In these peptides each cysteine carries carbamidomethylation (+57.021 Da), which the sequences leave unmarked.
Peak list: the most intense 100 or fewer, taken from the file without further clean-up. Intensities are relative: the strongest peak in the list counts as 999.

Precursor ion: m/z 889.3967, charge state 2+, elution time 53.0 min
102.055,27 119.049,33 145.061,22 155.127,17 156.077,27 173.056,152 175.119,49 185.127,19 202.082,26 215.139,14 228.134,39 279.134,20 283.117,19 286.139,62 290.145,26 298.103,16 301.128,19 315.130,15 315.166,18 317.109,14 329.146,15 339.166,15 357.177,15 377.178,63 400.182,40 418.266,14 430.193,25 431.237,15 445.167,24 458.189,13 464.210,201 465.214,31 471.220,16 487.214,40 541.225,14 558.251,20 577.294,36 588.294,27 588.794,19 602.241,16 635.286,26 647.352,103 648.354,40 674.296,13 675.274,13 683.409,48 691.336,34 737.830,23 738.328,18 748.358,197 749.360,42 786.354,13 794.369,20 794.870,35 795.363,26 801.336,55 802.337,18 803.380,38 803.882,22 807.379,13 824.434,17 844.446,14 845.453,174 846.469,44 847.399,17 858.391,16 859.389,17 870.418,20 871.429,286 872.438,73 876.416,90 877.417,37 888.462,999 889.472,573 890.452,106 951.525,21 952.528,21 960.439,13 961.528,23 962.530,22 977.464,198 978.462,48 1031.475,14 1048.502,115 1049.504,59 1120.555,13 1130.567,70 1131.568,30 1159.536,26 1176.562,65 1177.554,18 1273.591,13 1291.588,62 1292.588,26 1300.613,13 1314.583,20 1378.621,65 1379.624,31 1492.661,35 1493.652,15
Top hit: (+43.01)-EINSDQATQGNISSDR
Confidence in the match: 99%
Elemental formula: C68H112N24O32; Intensity explained: 42%; Bonds covered: 15 of 15; Order not shown by the fragments: none
Annotation: 175.119 = y(1), 290.145 = y(2), 377.178 = y(3), 464.210 = y(4), 577.294 = y(5), 691.336 = y(6), 748.358 = y(7), 876.416 = y(8), 977.464 = y(9), 1048.502 = y(10), 1176.562 = y(11), 1291.588 = y(12), 1378.621 = y(13), 1492.661 = y(14), 803.380 = y(15)++, 173.056 = b(1), 286.139 = b(2), 400.182 = b(3), 487.214 = b(4), 602.241 = b(5), 801.336 = b(7), 1314.583 = b(12), 859.389 = y(8)-NH3, 960.439 = y(9)-NH3, 1031.475 = y(10)-NH3, 1159.536 = y(11)-NH3, 737.830 = y(14)-H2O++, 794.369 = y(15)-H2O++, 794.870 = y(15)-NH3++, 145.061 = a(1), 202.082 = internal NS, 228.134 = internal IN, 315.130 = internal DQA, 315.166 = internal INS, 317.109 = internal NSD, 430.193 = internal INSD, 445.167 = internal NSDQ, 102.055 = imm. E, 465.214 = y(4) M+1, 738.328 = y(14)-H2O++ M+1, 749.360 = y(7) M+1, 802.337 = b(7) M+1, 803.882 = y(15)++ M+1, 877.417 = y(8) M+1, 978.462 = y(9) M+1, 1049.504 = y(10) M+1, 1292.588 = y(12) M+1, 1379.624 = y(13) M+1, 1493.652 = y(14) M+1

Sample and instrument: This one is from Homo sapiens. Experimental condition: material: cells; strain: 143B.TK- and its rho0 derivative (mixed); method: SILAC labelling, Q Exactive; silac mix: rho0 cells versus parental 143B.TK- cells. The protein sample was treated with trypsin for digestion. MS2 fragmentation method: HCD.